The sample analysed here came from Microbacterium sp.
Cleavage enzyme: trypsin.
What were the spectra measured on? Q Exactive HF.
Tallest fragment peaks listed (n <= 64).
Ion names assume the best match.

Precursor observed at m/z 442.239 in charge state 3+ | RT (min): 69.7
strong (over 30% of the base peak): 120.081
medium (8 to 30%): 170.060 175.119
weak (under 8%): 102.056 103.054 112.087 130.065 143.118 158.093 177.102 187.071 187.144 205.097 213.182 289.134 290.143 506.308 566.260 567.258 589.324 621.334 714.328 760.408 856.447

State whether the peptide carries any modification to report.
Nope.

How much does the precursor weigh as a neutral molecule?
1323.695 Da, where the mass equals 3 times (m/z − 1.00728).

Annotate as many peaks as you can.
Imm-F	120.081
y1	175.119
b2	205.097
y4	506.308
y1-NH3	158.093
int. GE	187.071
a2	177.102
Imm-R-NH3	112.087
y10²⁺	589.324
y5	621.334
Imm-E	102.056
y6-NH3	760.408

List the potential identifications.
FGETIRDALFR (confidence 99%)

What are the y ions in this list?
y1, y4, y5 and y10.

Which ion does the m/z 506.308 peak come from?
The peak at m/z 506.308 is the ion y4, which here means the last 4 residues (ALFR), charge 1+.

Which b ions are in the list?
b2.